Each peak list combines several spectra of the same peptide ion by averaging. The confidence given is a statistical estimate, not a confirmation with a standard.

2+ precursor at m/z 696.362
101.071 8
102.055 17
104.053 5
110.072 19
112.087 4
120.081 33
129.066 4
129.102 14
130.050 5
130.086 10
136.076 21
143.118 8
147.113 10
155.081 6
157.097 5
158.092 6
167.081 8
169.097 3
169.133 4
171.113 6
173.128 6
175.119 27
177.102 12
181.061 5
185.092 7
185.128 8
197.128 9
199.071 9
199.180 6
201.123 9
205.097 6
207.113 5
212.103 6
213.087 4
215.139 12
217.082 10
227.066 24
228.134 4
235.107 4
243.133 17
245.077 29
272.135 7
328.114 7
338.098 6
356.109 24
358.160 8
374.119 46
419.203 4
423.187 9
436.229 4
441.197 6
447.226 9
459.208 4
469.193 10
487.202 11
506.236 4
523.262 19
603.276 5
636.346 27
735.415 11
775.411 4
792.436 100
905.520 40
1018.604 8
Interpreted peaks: y1 +R at 175.119 | y3 +FN at 436.229 | y4 +S at 523.262 | y5 +I at 636.346 | y6 +V at 735.415 | y7 +G at 792.436 | y8 +I at 905.520 | y9 +L at 1018.604 | b2 +ED at 245.077 | b3 +E at 374.119 | b4 +L at 487.202 | y1-17 at 158.092 | y2-17 at 272.135 | y3-17 at 419.203 | y4-17 at 506.236 | y7-17 at 775.411 | b2-18 at 227.066 | b3-18 at 356.109 | b4-18 at 469.193 | a1 at 102.055 | a2 at 217.082 | a4 at 459.208 | internal-GV-28 at 129.102 | internal-IG-28 at 143.118 | internal-GV at 157.097 | internal-IG at 171.113 | internal-IS-28 at 173.128 | internal-IS at 201.123 | internal-SF-28 at 207.113 | internal-EL-28 at 215.139 | internal-SF at 235.107 | internal-EL at 243.133 | internal-DEL at 358.160 | imm. R-17 at 112.087 | imm. F at 120.081
Suggested sequence: EDELIGVISFNR, very high, 99%
PTMs: none
Elemental formula: C61H98N16O21
Theoretical neutral mass: 1390.7092 Da
Matched intensity: 72%
Bond coverage: 9 of 11
Source protein: Ribosomal-protein-serine acetyltransferase (rimL, P13857)
Residues: 75-86
Organism: Escherichia coli

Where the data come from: The sample under study is from Escherichia coli. Fragmentation | HCD.